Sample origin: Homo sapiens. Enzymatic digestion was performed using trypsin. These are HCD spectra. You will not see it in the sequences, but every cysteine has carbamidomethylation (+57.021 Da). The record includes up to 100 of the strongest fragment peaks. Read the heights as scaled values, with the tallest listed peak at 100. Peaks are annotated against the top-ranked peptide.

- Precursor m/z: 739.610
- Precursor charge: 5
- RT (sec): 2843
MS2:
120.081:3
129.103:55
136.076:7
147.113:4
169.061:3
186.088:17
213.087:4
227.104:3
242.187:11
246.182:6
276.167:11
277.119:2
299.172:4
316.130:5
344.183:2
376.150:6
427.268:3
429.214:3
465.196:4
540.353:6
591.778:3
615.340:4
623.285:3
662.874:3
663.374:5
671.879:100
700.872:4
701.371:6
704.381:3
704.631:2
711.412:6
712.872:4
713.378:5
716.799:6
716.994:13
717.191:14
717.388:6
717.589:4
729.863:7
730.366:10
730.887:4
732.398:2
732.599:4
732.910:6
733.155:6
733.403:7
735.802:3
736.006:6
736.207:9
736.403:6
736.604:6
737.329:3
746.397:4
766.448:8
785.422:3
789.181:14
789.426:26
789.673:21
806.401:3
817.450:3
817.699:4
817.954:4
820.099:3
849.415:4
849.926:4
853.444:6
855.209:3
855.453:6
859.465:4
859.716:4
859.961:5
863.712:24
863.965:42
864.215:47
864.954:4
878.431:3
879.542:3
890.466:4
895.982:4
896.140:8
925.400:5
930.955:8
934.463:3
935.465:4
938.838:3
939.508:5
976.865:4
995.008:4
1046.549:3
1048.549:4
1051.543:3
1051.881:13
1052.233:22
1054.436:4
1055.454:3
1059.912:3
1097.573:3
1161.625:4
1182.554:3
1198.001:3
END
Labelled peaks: y30⁵⁺ M+2 at 717.191; y30⁵⁺ M+1 at 716.994; y2 at 276.167; b2 at 242.187; precursor-NH3⁵⁺ M+1 at 736.207; y15²⁺ at 930.955; b7 at 766.448; y22³⁺ at 896.140; Imm-Y at 136.076; b5 at 540.353; y30⁵⁺ M+3 at 717.388; precursor-NH3⁵⁺ M+2 at 736.403; y21³⁺ at 853.444; y30⁵⁺ at 716.799; precursor-NH3⁵⁺ at 736.006; precursor-NH3⁵⁺ M+3 at 736.604; y17³⁺ at 701.371; y8 at 925.400; y14²⁺ at 849.415; y16²⁺ at 995.008; y23³⁺ at 938.838; y10²⁺ at 591.778; y10 at 1182.554; b4 at 427.268; y5 at 623.285; b8 at 879.542; precursor-H2O⁵⁺ at 735.802; y17²⁺ at 1051.543; y6 at 737.329
Match: LKGQIPEIKQTLEILKYMQKKKESTNSMETR picked at isotope +1 [90%]
Modified residues: none
Molecular formula: C161H278N44O50S2
Calculated mass: 3692.0005 Da
Backbone bonds with an ion: 17 of 30
Protein match: Prefoldin subunit 3 (VBP1, P61758)
Position in protein: 74-104
Measured neutral mass: 3693.014 Da (M+1 peak)
Order not fixed by the main ion series: G3-Q4, P6-E7, T11-I14, M18-K21, K22-E23, S24-T25, S27-E29, T30-R31